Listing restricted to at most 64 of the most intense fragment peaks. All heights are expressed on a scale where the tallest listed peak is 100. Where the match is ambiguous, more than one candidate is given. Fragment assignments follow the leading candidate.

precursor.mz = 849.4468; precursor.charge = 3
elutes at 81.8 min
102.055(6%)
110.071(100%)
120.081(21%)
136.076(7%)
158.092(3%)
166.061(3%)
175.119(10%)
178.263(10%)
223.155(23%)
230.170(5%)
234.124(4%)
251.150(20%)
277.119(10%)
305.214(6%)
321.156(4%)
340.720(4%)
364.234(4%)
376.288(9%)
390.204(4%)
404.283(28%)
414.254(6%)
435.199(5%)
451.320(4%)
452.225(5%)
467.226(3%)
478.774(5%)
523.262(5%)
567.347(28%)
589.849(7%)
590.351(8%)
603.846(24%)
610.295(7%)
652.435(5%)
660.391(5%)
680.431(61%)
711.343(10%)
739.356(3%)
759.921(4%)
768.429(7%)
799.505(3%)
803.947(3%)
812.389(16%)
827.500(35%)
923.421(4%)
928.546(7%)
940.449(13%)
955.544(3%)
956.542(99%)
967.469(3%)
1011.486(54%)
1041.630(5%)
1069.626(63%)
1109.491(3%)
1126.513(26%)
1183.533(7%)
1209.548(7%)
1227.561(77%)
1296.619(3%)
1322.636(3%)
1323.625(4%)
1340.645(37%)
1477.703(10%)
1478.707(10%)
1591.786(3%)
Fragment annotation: y1 +R (175.119); y4 +GGY (452.225); y5 +A (523.262); y6 +S (610.295); y7 +T (711.343); y8 +T (812.389); y9 +Q (940.449); y10 +A (1011.486); y11 +D (1126.513); y12 +T (1227.561); y13 +I (1340.645); y14 +H (1477.703); y14++ (739.356); b1 +[TMTpro]-V (404.283); b2 +Y (567.347); b3 +L (680.431); b4 +F (827.500); b5 +E (956.542); b6 +L (1069.626); b7++ +H (603.846); b8++ +I (660.391); b10++ +TD (768.429); b11++ +A (803.947); y1-NH3 (158.092); y2-NH3 (321.156); y4-NH3 (435.199); y9-NH3 (923.421); y11-NH3 (1109.491); y12-H2O (1209.548); y13-H2O (1322.636); y13-NH3 (1323.625); a1 (376.288); a3 (652.435); a4 (799.505); a5 (928.546); a6 (1041.630); internal LH-CO (223.155); internal LH (251.150); internal FE (277.119); internal LHI (364.234); internal LFE (390.204); internal HITD (467.226); Imm-E (102.055); Imm-H (110.071); Imm-F (120.081); Imm-Y (136.076); whole tag (305.214); y14 iso1 (1478.707)
Interpretation: [TMTpro]-VYLFELHITDAQTTSAGGYR
How sure: high
Runners-up: -
PTMs: a TMTpro tag on the N-terminus
Calculated monoisotopic mass: 2545.3137 Da
Bond coverage: 17 of 19
From protein: Myosin-binding protein C, cardiac-type (Mybpc3, O70468)
Residues: 217-236
Observed mass: 2545.319 Da

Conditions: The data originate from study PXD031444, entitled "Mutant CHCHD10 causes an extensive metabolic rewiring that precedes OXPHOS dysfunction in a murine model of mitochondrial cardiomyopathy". The sample was obtained from Mus musculus. The digest was prepared with trypsin. The fragmentation method was HCD, and the measurements were made on Orbitrap Fusion Lumos.